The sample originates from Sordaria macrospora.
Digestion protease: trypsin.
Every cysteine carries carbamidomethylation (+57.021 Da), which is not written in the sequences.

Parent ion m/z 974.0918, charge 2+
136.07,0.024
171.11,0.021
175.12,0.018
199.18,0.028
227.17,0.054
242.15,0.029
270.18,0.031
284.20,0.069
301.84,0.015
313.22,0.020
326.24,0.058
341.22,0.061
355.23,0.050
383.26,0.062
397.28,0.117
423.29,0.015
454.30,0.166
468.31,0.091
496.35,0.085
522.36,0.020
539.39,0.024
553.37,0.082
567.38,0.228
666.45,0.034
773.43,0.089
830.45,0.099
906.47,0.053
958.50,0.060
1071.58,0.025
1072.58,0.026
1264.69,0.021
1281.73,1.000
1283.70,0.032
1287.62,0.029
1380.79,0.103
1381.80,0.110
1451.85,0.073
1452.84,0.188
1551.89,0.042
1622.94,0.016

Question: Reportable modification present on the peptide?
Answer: None to report.

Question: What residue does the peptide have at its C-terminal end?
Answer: R (arginine).

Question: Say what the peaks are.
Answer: {"175.12": "y1 +R", "773.43": "y6", "830.45": "y7 +G", "958.50": "y8 +Q", "1281.73": "y11 +PIL", "1380.79": "y12 +V", "227.17": "b2 +LI", "326.24": "b3 +V", "397.28": "b4 +A", "496.35": "b5 +V", "567.38": "b6 +A", "666.45": "b7 +V", "199.18": "a2", "539.39": "a6", "171.11": "int(VA)", "242.15": "int(LQ)", "270.18": "int(VAV)", "284.20": "int(IVA)", "341.22": "int(VAVA)", "355.23": "int(ILQ)", "383.26": "int(IVAV)", "423.29": "int(VPIL)", "136.07": "imm. Y", "1381.80": "y12 iso1"}

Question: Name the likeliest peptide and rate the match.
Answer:
* LIVAVAVPILQGPPYQLR (prob. 99%)

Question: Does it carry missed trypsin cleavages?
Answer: Zero.

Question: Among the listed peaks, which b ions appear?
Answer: b2, b3, b4, b5, b6 and b7.

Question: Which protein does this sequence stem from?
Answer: Pantetheine-phosphate adenylyltransferase family protein (SMACR_07437, A0A8S8ZP80), residues 56 to 73.

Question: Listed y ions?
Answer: y1, y6, y7, y8, y11 and y12.